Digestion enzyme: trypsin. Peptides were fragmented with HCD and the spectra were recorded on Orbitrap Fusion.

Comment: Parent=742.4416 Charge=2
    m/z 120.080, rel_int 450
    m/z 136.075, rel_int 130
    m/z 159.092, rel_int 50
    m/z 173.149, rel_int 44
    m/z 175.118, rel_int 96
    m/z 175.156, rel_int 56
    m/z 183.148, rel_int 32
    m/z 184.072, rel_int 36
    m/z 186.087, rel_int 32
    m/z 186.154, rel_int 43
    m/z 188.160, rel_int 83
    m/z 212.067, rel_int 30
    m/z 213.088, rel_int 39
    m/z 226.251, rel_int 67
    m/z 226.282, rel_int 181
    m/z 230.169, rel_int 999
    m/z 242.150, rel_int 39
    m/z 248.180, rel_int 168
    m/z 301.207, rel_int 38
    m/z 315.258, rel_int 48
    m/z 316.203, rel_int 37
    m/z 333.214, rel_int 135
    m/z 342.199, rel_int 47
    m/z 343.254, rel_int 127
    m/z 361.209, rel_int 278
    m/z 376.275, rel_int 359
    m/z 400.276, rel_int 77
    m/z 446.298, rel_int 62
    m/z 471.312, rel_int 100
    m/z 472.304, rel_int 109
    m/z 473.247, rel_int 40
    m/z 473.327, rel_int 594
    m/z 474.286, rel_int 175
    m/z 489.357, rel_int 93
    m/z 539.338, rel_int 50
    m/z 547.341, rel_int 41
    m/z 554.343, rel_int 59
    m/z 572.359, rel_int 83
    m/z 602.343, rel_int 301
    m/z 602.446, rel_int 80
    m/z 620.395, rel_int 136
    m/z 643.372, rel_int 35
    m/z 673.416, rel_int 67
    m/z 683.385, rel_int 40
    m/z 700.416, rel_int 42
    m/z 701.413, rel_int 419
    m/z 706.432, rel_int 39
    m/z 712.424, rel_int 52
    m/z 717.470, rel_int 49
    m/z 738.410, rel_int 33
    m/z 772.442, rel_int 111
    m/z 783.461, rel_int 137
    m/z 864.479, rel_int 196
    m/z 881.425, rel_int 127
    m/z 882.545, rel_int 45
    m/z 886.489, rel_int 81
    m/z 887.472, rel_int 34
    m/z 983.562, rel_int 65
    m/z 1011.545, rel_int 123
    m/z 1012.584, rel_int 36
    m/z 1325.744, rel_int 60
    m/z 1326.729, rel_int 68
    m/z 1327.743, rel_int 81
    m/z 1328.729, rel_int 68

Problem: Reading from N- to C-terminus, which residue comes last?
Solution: That is lysine (K).

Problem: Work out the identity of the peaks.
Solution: 120.080 = immonium F; 136.075 = immonium Y; 230.169 = tag ion; 242.150 = IQ internal; 333.214 = a1; 361.209 = b1; 376.275 = y1; 446.298 = a2; 473.327 = y2; 474.286 = b2; 602.343 = b3; 620.395 = y3; 701.413 = b4; 783.461 = y4; 864.479 = b5; 1011.545 = b6

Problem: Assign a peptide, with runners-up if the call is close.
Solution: (+229.16)-MIQVYFPK(+229.16) (confidence 0.99)